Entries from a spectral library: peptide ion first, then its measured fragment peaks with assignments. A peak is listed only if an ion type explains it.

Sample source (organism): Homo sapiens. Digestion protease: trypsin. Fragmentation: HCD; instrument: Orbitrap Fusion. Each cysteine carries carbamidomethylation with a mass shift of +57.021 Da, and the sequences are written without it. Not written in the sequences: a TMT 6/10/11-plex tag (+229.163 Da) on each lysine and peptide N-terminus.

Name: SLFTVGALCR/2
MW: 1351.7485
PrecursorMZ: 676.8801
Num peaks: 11
120.081 10 imm F
133.043 16 imm C(cam)
175.118 34 y1+
230.170 100 whole tag
317.201 23 b1+
318.122 17 y2-NH3+
430.284 15 b2+
577.346 27 b3+
834.495 28 b6+
905.526 22 b7+
923.479 14 y8+
Probability correct: 99%